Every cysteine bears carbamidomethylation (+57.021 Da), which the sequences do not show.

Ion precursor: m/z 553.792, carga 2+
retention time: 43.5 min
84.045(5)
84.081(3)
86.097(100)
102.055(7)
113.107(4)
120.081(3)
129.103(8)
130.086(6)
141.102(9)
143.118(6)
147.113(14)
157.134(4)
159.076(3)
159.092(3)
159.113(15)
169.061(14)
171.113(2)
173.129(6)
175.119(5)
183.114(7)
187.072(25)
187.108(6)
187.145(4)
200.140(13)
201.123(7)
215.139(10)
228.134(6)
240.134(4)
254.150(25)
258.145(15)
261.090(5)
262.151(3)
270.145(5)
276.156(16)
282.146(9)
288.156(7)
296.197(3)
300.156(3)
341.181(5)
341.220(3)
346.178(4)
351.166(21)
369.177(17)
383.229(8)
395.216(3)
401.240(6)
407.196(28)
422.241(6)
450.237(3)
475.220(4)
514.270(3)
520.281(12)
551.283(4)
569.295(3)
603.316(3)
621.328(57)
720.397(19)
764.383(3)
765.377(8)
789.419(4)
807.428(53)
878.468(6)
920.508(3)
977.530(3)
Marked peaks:
- 147.113: y1
- 276.156: y2
- 407.196: y3
- 520.281: y4
- 621.328: y5
- 720.397: y6
- 807.428: y7
- 920.508: y8
- 977.530: y9
- 187.072: b2
- 300.156: b3
- 129.103: y1-H2O
- 130.086: y1-NH3
- 258.145: y2-H2O
- 603.316: y5-H2O
- 789.419: y7-H2O
- 395.216: y7-H2O²⁺
- 169.061: b2-H2O
- 282.146: b3-H2O
- 369.177: b4-H2O
- 569.295: b6-H2O
- 102.055: a1
- 159.076: a2
- 143.118: int(GI-CO)
- 159.113: int(SV-CO)
- 171.113: int(GI)
- 173.129: int(IS-CO)
- 183.114: int(IS-H2O)
- 187.108: int(SV)
- 187.145: int(TL-CO)
- 201.123: int(IS)
- 215.139: int(TL)
- 261.090: int(ME)
- 270.145: int(SVT-H2O)
- 288.156: int(SVT)
- 346.178: int(TLM)
- 401.240: int(ISVT)
- 475.220: int(TLME)
- 84.045: immonium E-H2O
- 84.081: immonium K-NH3
- 86.097: immonium L/I
First choice: EGISVTLMEK, 0.99
Modifications: none; Formula: C47H83N11O17S; Theoretical neutral mass: 1105.5689 Da; From protein: Halogenase (FRAAL4634, Q0RGW0); Neutral mass: 1105.569 Da; Residues whose order the peaks leave open: none

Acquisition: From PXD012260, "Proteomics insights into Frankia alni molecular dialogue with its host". This sample is of Frankia alni ACN14a origin. The sample: strain: ACN14a. The sample was digested using trypsin. MS/MS acquired on Q Exactive.